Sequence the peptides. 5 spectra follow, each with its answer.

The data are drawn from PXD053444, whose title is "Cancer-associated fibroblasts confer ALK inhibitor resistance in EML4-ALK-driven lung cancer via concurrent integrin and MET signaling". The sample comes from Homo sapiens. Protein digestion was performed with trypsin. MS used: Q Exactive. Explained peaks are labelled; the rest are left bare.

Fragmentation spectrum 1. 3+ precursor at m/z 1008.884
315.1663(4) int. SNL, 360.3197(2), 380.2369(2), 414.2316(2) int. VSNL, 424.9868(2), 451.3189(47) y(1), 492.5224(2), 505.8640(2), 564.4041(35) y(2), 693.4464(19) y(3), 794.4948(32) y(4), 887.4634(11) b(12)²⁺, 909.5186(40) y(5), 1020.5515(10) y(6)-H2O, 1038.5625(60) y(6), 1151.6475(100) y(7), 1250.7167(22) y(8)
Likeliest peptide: [TMTpro]-WRVENQENVSNLVIEDTELK[TMTpro] as its M+1 isotope
Confidence in the match: 90%
Close rivals: -
Chemical formula: C120[13C]14H217N31[15N]4O43; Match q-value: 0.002; Observed mass: 3023.630 Da (M+1 peak)

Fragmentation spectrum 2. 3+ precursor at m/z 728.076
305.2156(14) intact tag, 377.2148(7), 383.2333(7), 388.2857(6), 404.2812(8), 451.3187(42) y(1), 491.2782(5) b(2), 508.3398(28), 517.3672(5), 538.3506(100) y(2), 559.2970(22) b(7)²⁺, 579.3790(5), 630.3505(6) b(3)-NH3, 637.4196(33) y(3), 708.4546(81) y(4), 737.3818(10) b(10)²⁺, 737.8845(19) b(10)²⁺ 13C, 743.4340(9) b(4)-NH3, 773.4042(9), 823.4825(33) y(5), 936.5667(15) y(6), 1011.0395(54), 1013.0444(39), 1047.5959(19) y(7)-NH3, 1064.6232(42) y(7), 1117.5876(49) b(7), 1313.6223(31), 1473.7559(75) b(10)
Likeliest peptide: [TMTpro]-GERLNQDQLDAVSK[TMTpro] as its M+1 isotope
Confidence in the match: 99%
Close rivals: -
Chemical formula: C80[13C]14H159N23[15N]4O31; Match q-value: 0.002; Observed mass: 2181.206 Da (M+1 peak)

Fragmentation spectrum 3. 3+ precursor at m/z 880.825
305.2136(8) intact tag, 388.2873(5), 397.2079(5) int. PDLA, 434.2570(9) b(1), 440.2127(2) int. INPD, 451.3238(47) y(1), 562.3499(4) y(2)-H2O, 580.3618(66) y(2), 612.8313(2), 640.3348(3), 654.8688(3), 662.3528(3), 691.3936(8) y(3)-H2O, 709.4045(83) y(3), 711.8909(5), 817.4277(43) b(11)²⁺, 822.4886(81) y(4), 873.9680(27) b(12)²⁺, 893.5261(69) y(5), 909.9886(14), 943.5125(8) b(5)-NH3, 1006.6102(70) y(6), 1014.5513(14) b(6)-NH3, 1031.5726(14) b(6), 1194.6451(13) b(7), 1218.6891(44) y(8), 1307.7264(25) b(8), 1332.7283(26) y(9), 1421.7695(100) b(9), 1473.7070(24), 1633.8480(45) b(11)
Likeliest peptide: [TMTpro]-EQERLAYINPDLALEEK[TMTpro] as its M+1 isotope
Confidence in the match: 99%
Close rivals: -
Chemical formula: C105[13C]14H193N25[15N]4O37; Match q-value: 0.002; Observed mass: 2639.453 Da (M+1 peak)

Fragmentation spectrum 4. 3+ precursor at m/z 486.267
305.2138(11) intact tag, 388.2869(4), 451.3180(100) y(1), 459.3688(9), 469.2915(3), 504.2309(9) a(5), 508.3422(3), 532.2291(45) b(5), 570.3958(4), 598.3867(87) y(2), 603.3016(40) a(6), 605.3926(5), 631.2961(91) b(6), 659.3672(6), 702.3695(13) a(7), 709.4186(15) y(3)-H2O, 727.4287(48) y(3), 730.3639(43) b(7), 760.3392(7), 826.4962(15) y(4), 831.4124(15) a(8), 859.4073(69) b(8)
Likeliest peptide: SRGC[Carbamidomethyl]AVVEFK[TMTpro]
Confidence in the match: 99%
Close rivals: -
Chemical formula: C57[13C]7H106N16[15N]2O18S; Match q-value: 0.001; Observed mass: 1455.779 Da

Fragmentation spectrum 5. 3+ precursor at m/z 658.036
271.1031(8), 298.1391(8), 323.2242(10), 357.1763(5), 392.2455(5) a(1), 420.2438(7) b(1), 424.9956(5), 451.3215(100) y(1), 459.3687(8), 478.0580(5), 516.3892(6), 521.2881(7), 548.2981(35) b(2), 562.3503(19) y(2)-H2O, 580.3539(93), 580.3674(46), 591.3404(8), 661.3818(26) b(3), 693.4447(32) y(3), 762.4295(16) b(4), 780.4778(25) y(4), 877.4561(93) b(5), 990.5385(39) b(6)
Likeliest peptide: [TMTpro]-DQLTDLSNSLEK[TMTpro] as its M+1 isotope
Confidence in the match: 99%
Close rivals: -
Chemical formula: C72[13C]14H145N17[15N]4O30; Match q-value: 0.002; Observed mass: 1971.086 Da (M+1 peak)